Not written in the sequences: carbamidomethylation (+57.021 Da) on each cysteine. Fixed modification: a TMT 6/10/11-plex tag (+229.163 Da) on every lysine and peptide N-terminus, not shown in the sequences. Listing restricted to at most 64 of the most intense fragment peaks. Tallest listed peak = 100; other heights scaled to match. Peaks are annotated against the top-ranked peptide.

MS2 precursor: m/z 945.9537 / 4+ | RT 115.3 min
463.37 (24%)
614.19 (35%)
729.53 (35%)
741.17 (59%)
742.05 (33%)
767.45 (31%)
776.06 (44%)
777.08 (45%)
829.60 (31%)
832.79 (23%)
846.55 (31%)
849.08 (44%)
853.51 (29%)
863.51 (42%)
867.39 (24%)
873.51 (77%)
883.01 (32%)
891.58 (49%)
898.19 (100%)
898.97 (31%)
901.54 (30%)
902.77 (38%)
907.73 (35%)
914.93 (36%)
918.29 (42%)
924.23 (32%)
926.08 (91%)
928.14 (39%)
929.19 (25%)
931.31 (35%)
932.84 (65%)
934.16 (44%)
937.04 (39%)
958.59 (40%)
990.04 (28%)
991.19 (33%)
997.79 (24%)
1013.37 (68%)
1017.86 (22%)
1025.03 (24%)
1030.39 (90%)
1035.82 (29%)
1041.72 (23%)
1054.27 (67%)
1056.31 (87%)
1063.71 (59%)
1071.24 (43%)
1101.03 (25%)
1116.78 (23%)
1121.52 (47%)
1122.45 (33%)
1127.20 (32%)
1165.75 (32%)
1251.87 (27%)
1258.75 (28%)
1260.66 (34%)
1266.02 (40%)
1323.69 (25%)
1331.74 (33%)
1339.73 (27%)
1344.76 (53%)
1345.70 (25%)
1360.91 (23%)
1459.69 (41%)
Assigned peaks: 1121.52 = b8; 863.51 = y6; 1459.69 = b26(2+); 1266.02 = b21(2+); 1122.45 = b8 isotope; 1165.75 = b19(2+); 463.37 = y2
Putative peptide: RGSDELFSTCVTN[+0.9840]GPFIMSSNSASAANGNDSK
Probability: 20%
Other possibilities: RGSDELFSTCVTNGPFIMSSNSASAANGNDSK via the M+1 peak, probability 15%
Measured neutral mass: 3779.786 Da

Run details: This sample is of Homo sapiens origin. Peptides were generated by digestion with trypsin. MS2 spectra: CID, acquired on Orbitrap Fusion Lumos. Fragment masses are of low resolution, good to about 0.5 m/z.